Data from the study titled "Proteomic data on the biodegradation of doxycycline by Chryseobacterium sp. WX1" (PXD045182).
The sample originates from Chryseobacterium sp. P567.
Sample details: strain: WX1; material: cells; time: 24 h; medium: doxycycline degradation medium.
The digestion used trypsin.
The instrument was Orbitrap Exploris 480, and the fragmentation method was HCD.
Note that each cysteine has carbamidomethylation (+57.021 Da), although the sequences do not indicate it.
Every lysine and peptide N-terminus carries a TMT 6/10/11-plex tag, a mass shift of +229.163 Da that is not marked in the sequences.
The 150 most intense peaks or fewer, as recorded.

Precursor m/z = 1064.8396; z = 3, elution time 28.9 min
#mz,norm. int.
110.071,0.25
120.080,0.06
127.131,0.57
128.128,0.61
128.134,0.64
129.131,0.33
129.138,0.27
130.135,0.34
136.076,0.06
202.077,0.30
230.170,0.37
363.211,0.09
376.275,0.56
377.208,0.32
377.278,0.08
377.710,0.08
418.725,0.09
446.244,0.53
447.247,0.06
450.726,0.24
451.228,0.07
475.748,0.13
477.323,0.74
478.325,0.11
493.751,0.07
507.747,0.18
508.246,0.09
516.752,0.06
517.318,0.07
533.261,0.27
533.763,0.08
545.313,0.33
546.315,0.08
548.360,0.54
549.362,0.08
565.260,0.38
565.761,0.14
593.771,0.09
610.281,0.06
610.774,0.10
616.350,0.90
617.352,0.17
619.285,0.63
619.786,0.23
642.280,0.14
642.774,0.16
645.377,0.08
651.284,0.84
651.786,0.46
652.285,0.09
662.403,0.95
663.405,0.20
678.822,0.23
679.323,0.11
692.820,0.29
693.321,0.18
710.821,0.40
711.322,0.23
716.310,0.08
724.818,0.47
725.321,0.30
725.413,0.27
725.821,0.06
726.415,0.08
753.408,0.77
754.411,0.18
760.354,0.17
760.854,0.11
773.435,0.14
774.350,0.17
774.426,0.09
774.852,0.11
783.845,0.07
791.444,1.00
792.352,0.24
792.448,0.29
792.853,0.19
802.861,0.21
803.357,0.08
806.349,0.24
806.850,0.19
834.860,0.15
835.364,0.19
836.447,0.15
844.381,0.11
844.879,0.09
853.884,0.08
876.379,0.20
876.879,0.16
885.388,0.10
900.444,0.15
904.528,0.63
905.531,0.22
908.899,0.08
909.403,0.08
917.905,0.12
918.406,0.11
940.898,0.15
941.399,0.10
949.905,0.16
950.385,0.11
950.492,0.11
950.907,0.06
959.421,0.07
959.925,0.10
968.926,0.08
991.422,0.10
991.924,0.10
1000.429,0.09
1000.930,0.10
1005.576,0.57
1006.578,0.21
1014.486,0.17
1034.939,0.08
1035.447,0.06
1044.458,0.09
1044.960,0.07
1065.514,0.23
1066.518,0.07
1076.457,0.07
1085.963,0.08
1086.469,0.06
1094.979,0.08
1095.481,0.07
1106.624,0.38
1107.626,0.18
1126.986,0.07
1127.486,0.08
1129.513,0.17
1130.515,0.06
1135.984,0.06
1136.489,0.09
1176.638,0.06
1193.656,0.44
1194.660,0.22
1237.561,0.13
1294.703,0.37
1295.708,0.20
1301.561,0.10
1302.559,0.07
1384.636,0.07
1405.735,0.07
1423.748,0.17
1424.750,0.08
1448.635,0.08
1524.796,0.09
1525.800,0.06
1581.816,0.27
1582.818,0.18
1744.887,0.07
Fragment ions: 376.275 -> y1 | 477.323 -> y2 | 548.360 -> y3 | 662.403 -> y4 | 791.444 -> y5 | 904.528 -> y6 | 1005.576 -> y7 | 1106.624 -> y8 | 1193.656 -> y9 | 1294.703 -> y10 | 1423.748 -> y11 | 1524.796 -> y12 | 1581.816 -> y13 | 1744.887 -> y14 | 446.244 -> b2 | 545.313 -> b3 | 616.350 -> b4 | 753.408 -> b5 | 377.208 -> b5++ | 900.444 -> b6 | 450.726 -> b6++ | 1014.486 -> b7 | 507.747 -> b7++ | 1129.513 -> b8 | 565.260 -> b8++ | 593.771 -> b9++ | 1301.561 -> b10 | 651.284 -> b10++ | 1448.635 -> b11 | 724.818 -> b11++ | 806.349 -> b12++ | 834.860 -> b13++ | 885.388 -> b14++ | 949.905 -> b15++ | 1000.429 -> b16++ | 645.377 -> y4-NH3 | 773.435 -> y5-H2O | 774.426 -> y5-NH3 | 1176.638 -> y9-NH3 | 1405.735 -> y11-H2O | 836.447 -> b6-CH4SO | 950.492 -> b7-CH4SO | 1065.514 -> b8-CH4SO | 1237.561 -> b10-CH4SO | 642.280 -> b10-H2O++ | 642.774 -> b10-NH3++ | 1384.636 -> b11-CH4SO | 716.310 -> b11-NH3++ | 876.379 -> b14-H2O++ | 940.898 -> b15-H2O++ | 991.422 -> b16-H2O++ | 1034.939 -> b17-H2O++ | 1085.963 -> b18-NH3++ | 1135.984 -> b19-H2O++ | 1136.489 -> b19-NH3++ | 517.318 -> a3 | 725.413 -> a5 | 110.071 -> Imm-H | 120.080 -> Imm-F | 136.076 -> Imm-Y | 230.170 -> intact tag | 127.131 -> reporter | 128.128 -> reporter | 128.134 -> reporter | 129.131 -> reporter | 129.138 -> reporter | 130.135 -> reporter | 377.278 -> y1 13C | 377.710 -> b5++ 13C | 447.247 -> b2 13C | 451.228 -> b6++ 13C | 478.325 -> y2 13C | 508.246 -> b7++ 13C | 546.315 -> b3 13C | 549.362 -> y3 13C | 565.761 -> b8++ 13C | 617.352 -> b4 13C | 651.786 -> b10++ 13C | 652.285 -> b10++ 13C2 | 663.405 -> y4 13C | 725.321 -> b11++ 13C | 725.821 -> b11++ 13C2 | 726.415 -> a5 13C | 754.411 -> b5 13C | 792.448 -> y5 13C | 806.850 -> b12++ 13C | 835.364 -> b13++ 13C | 876.879 -> b14-H2O++ 13C | 905.531 -> y6 13C | 941.399 -> b15-H2O++ 13C | 991.924 -> b16-H2O++ 13C | 1000.930 -> b16++ 13C | 1006.578 -> y7 13C | 1035.447 -> b17-H2O++ 13C | 1066.518 -> b8-CH4SO 13C | 1086.469 -> b18-NH3++ 13C | 1107.626 -> y8 13C | 1130.515 -> b8 13C | 1194.660 -> y9 13C | 1295.708 -> y10 13C | 1302.559 -> b10 13C | 1424.750 -> y11 13C | 1525.800 -> y12 13C | 1582.818 -> y13 13C
Match: TDVAHM(+15.99)NN(+0.98)GDFYGTETSTTLENATK
Reliability: 0.99
Chemical formula: C129[13C]8H212N32[15N]2O51S
Precursor mass error: -0.0 ppm
Matched intensity: 79%
Backbone bonds with an ion: 23 of 24
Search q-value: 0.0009
Observed mass: 3191.497 Da
Order not shown by the fragments: T1-D2